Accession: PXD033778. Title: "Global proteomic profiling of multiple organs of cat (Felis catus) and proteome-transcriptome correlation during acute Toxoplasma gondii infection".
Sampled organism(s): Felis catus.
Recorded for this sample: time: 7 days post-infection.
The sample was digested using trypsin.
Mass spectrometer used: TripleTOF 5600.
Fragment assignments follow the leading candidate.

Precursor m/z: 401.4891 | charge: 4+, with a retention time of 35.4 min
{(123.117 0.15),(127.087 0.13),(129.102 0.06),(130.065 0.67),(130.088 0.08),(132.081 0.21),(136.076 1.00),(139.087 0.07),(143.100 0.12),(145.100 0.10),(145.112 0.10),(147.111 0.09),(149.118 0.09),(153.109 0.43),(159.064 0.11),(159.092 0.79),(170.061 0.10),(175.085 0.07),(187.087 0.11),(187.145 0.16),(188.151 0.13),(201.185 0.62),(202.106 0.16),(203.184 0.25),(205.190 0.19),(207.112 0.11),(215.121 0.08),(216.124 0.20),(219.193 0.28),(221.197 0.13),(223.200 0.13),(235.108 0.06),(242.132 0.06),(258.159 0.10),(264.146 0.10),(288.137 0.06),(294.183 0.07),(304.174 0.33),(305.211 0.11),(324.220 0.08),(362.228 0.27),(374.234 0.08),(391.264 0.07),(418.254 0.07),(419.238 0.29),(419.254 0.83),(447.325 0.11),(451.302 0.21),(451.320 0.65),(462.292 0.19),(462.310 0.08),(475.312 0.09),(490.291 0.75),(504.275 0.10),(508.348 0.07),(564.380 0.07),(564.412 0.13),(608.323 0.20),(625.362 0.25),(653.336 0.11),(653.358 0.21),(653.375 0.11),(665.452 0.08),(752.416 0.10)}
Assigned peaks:
ion	m/z
y1+	451.320
y2+	564.412
y3+	665.452
b1+	419.254
b2+	490.291
b3+	653.358
b4+	752.416
y3-H2O++	324.220
a1+	391.264
a2+	462.292
a3+	625.362
imm Y	136.076
imm W	159.092
cleaved tag	305.211
Best match: (itraq8)-NAYVWTLK(itraq8) [0.99]
Formula: C62[13C]14H119N17[15N]2O18 | Monoisotopic mass: 1601.9391 Da | Bonds covered: 7 of 7 | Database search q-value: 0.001 | From protein: Actin-related protein 2/3 complex subunit (ARPC1B, A0ABI7WC40) | Location: 59-66 | Order taken from the database: none